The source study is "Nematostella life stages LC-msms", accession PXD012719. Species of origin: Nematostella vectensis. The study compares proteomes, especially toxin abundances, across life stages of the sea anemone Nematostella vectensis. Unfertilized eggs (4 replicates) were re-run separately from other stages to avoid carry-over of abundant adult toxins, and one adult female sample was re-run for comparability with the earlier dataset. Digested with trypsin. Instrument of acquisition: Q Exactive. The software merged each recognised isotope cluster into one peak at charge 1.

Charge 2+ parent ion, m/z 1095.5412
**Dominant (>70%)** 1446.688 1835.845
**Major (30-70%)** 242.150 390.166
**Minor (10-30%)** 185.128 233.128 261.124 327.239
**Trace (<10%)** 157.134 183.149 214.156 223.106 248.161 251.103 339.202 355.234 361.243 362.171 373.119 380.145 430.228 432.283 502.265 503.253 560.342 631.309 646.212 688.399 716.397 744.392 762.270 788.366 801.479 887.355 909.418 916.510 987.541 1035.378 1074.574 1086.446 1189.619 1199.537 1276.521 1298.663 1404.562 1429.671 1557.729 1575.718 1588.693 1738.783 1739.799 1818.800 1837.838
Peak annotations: a2 157.134, b2 185.128, a3 214.156, internal PY-CO 233.128, b3 242.150, y2 248.161, internal PY 261.124, a4 327.239, internal AGIP 339.202, b4 355.234, y3 361.243, internal PC[+57.0215]D 373.119, internal PYE 390.166, y4 432.283, internal IPYE 503.253, y5 560.342, internal PC[+57.0215]DSAD 646.212, y6 688.399, a7 716.397, b7 744.392, y14^2+ 788.366, y7 801.479, y16-H2O^2+ 909.418, y8 916.510, y9 987.541, y10 1074.574, y11 1189.619, y13-NH3 1429.671, y13 1446.688, y14-H2O 1557.729, y14 1575.718, y15 1738.783, y15 isotope 1739.799, y16-NH3 1818.800, y16 1835.845
Proposed sequence: IAGIPYEPC[+57.0215]DSADLQQAITK
Confidence in the match: 0.99
Calculated monoisotopic mass: 2189.0674 Da | Precursor error: +0.2 ppm | Bonds covered: 16 of 19 | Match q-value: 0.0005 | Protein's organism: Nematostella vectensis | Neutral mass: 2189.068 Da | Residues the ladder does not order: I1-A2, P8-C9, T19-K20